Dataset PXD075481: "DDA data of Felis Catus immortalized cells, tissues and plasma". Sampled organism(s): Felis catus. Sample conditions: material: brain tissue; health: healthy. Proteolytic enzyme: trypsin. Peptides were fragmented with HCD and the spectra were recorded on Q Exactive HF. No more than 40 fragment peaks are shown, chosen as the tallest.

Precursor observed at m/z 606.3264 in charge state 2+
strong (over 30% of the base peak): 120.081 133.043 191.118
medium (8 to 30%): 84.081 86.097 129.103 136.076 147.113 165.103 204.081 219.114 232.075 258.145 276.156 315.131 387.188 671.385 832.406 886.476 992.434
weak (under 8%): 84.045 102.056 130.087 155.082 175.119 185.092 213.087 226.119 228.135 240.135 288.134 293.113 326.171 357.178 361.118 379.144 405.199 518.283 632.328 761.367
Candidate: DPLSQPLAAGSR, high
Elemental formula: C51H86N16O18; Monoisotopic mass: 1210.6306 Da; Mass error: +6.3 ppm; Intensity explained: 15%; Backbone bonds with an ion: 4 of 11; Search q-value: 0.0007; Protein's organism: Felis catus; Neutral mass: 1210.638 Da; Order not fixed by the main ion series: D1-P2, S4-Q5, P6-S11
Peak identities: 84.045 -> imm(Q-NH3), 86.097 -> imm(L/I), 175.119 -> y1, 185.092 -> a2, 213.087 -> b2, 326.171 -> b3, 671.385 -> y7, 886.476 -> y9